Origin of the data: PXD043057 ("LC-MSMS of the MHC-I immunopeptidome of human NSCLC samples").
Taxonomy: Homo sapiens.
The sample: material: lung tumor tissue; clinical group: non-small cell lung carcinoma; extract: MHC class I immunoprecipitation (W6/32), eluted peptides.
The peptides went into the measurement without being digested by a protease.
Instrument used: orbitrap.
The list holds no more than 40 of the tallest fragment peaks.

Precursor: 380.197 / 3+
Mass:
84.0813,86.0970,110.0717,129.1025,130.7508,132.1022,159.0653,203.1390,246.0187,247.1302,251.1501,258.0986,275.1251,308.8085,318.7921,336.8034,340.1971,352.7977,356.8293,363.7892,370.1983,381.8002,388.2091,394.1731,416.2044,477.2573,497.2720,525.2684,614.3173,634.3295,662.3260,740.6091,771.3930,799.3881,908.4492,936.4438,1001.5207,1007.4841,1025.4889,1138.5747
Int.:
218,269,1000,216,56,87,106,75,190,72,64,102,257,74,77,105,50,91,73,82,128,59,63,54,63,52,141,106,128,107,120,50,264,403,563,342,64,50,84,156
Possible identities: {"HHLHHHHAL": 0.99}
PTMs: none | Bond coverage: 8 of 8 | Protein: AT-rich interactive domain-containing protein 1B (ARID1B, Q8NFD5) | Position in protein: 181-189 | Measured neutral mass: 1137.569 Da | Stretches of unproven order: none
Annotated peaks:
86.10 → immonium L/I
110.07 → immonium H
132.10 → y1+
203.14 → y2+
247.13 → a2+
251.15 → int HL
275.13 → b2+
340.20 → y3+
370.20 → b3-H2O+
388.21 → b3+
477.26 → y4+
497.27 → a4+
525.27 → b4+
614.32 → y5+
634.33 → a5+
662.33 → b5+
771.39 → a6+
799.39 → b6+
908.45 → a7+
936.44 → b7+
1001.52 → y8+
1007.48 → b8+
1138.57 → parent+